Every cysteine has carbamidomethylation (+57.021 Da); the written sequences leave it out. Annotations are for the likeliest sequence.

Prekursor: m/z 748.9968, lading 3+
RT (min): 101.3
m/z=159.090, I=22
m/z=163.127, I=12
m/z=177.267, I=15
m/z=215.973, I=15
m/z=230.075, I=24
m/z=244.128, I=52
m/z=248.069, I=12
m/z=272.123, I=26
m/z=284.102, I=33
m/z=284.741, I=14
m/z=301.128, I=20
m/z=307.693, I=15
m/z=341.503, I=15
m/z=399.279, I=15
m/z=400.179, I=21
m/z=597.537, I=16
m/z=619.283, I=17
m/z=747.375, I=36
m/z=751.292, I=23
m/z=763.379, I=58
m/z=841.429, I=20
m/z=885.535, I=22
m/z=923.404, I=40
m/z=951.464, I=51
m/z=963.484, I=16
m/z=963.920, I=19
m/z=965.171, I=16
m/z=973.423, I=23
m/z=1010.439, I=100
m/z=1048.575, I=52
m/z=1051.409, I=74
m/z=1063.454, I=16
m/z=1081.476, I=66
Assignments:
| m/z | ion |
|---|---|
| 763.379 | y7+ |
| 923.404 | y8+ +C |
| 1010.439 | y9+ +S |
| 1081.476 | y10+ +A |
| 301.128 | b2+ +WN |
| 1051.409 | b8+ |
| 963.920 | y17-H2O++ |
| 284.102 | b2-NH3+ |
| 248.069 | int. SC |
| 751.292 | int. PFDDFE |
| 159.090 | imm(W) |
Potential peptides:
1. WNPFDDFEIASCSEDATIK, 90%
Modified residues: only the fixed ones
Formula: C99H141N23O35S
Calculated monoisotopic mass: 2243.9681 Da
Error: +0.2 ppm
Share of listed intensity explained: 48%
Cleavages seen: 6 of 18
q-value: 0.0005
Protein: Coronin-2A (CORO2A, Q92828)
Residues: 90-108
Measured neutral mass: 2243.969 Da
Residues the ladder does not order: W1-N2, P3-E8, S13-K19

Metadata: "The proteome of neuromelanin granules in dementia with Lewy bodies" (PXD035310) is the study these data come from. Taxon: Homo sapiens. Proteins were cut into peptides with trypsin. Fragmentation was carried out by HCD, with Orbitrap Fusion Lumos as the instrument.